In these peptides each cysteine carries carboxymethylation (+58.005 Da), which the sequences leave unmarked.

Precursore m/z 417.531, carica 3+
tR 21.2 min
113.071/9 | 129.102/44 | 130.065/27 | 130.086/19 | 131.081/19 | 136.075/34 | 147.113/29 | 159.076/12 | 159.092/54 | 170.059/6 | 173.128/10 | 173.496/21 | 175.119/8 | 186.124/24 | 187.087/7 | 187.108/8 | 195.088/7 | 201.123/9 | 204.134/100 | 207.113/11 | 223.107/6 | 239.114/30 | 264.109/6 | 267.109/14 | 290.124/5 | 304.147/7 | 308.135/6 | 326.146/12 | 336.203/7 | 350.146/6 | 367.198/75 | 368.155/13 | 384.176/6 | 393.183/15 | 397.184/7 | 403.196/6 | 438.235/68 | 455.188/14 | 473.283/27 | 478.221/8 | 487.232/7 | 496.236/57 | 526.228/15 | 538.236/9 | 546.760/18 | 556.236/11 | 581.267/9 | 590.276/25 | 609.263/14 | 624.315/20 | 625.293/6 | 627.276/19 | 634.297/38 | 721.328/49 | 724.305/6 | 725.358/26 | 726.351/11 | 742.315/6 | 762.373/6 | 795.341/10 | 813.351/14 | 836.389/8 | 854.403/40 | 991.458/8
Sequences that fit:
1. ASTHETWAYGK (almost certain)
PTMs: none
Chemical formula: C56H79N15O18
Calculated monoisotopic mass: 1249.5728 Da
Explained intensity: 72%
Protein match: Actinin alpha 2 (ACTN2, A0A8D1QD64)
Neutral mass: 1249.571 Da
Residues whose order the peaks leave open: none
Fragment assignments:
mz,ion
129.10,y1-H2O
130.09,y1-NH3
131.08,a2
136.08,imm(Y)
147.11,y1
159.08,b2
159.09,imm(W)
186.12,y2-H2O
187.11,y2-NH3
204.13,y2
239.11,internal TH
267.11,internal HE
304.15,y5-NH3++
308.14,internal STH-H2O
326.15,internal STH
350.15,internal THE-H2O
367.20,y3
368.16,internal THE
397.18,b4
438.24,y4
455.19,internal STHE
487.23,y8-H2O++
496.24,y8++
526.23,b5
546.76,y9++
581.27,y10-H2O++
590.28,y10++
609.26,b6-H2O
624.32,y5
627.28,b6
725.36,y6
795.34,b7-H2O
813.35,b7
836.39,y7-H2O
854.40,y7
991.46,y8

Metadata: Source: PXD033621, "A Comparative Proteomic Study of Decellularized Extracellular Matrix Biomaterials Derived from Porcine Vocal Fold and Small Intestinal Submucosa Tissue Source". This sample is of Sus scrofa origin. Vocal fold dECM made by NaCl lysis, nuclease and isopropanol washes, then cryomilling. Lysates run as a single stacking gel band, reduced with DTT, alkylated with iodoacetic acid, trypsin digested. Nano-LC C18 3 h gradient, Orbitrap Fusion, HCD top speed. Sample details: material: vocal fold; treatment: native (not decellularized). The digesting enzyme was trypsin. Mass spectrometer used: Orbitrap Fusion.